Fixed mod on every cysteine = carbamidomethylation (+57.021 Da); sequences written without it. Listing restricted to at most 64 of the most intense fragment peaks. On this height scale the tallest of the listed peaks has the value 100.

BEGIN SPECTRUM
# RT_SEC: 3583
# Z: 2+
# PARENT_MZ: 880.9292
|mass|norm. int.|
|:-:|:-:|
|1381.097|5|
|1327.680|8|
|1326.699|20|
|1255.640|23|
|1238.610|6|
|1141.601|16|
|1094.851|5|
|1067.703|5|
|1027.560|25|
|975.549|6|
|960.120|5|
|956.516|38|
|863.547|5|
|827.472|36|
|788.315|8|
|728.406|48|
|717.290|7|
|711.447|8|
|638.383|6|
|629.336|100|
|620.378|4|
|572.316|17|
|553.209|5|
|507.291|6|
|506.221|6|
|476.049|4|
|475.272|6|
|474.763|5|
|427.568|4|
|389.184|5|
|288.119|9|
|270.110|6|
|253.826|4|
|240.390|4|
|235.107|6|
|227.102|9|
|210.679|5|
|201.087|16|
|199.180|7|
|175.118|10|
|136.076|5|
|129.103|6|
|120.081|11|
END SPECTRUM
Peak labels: 175.118 = y1 +R | 572.316 = y5 | 629.336 = y6 +G | 728.406 = y7 +V | 827.472 = y8 +V | 956.516 = y9 +E | 1027.560 = y10 +A | 1141.601 = y11 +N | 1255.640 = y12 +N | 201.087 = b2 +AE | 288.119 = b3 +S | 506.221 = b5 +FA | 1238.610 = y12-NH3 | 270.110 = b3-H2O | 717.290 = b7-NH3 | 788.315 = b8-NH3 | 235.107 = internal SF | 120.081 = Imm-F
Suggested sequence: AESFANNAEVVGPSNVR - confident
Precursor error: -2.9 ppm | Intensity explained: 72% | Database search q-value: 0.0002 | Precursor neutral mass: 1759.844 Da | Stretches of unproven order: A1-E2, F4-A5, P13-V16

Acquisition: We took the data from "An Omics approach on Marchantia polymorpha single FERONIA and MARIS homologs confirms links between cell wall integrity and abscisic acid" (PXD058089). The sample analysed here came from Marchantia polymorpha. Experimental condition: run type: fraction series; material: thallus with rhizoids; pooled conditions: Tak-1, Tak-2, Mpfer-1, Mpmri-1; extract: strong cation exchange fractionation; fraction: SCX fraction 6. Digested with trypsin. Data were collected with HCD fragmentation on Q Exactive Plus.